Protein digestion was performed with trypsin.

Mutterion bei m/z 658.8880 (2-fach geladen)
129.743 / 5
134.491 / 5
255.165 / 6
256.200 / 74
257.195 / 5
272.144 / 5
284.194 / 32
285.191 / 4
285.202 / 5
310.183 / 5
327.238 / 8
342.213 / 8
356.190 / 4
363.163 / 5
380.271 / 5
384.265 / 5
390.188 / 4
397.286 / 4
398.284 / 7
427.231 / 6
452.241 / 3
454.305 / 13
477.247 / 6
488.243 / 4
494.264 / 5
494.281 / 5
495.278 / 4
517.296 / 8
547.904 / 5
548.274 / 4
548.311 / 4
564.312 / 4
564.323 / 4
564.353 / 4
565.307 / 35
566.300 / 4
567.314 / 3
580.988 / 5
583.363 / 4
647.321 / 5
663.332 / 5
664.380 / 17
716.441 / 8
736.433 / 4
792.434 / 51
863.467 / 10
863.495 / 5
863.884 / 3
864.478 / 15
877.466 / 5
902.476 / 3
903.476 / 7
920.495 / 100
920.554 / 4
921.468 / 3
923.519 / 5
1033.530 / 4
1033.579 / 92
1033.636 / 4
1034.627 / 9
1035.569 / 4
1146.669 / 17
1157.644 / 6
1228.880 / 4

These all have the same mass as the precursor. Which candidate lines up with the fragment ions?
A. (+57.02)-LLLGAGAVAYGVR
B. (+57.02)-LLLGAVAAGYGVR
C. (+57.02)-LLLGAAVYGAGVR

Candidate A. Matched b and y ions per candidate: 12 for A, 10 for B and 9 for C.

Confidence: 85%
Peak assignments: 256.200 [a2] | 284.194 [b2] | 397.286 [b3] | 452.241 [y10-NH3(2+)] | 454.305 [b4] | 477.247 [y4-NH3] | 494.264 [y4] | 517.296 [y11(2+)] | 548.274 [y5-NH3] | 564.353 [b6-H2O] | 565.307 [y5] | 664.380 [y6] | 792.434 [y8] | 863.467 [y9] | 903.476 [y10-NH3] | 920.495 [y10] | 1033.579 [y11] | 1146.669 [y12]